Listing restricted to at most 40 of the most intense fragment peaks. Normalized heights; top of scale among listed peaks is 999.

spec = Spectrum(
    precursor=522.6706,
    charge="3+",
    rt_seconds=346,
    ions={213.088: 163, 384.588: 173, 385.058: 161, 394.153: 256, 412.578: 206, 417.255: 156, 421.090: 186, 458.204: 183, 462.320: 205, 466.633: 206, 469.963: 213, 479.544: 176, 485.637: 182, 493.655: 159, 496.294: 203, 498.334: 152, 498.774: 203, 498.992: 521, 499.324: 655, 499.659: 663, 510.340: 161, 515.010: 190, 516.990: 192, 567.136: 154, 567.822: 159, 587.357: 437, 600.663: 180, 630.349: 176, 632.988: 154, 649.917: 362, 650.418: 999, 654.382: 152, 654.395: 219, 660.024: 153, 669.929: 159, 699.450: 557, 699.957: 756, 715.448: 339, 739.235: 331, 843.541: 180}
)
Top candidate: APVAGKKAKKGILER 0.90
Modified residues: none; Monoisotopic mass: 1564.9777 Da; Precursor mass error: +7.8 ppm; Matched intensity: 26%; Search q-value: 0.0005; Residues the ladder does not order: A1-P2, A4-A8, G11-R15
Fragment annotation: y13++ isotope (699.957), y13++ (699.450), y5 (587.357), y12++ (649.917), y6 (715.448), prec-NH3+++ (516.990), y7 (843.541)

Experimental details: Organism of origin: Mus musculus. Experimental condition: material: liver; extract: endogenous peptide extract. Proteolytic digestion was not part of the sample preparation. For these measurements the instrument was timsTOF HT.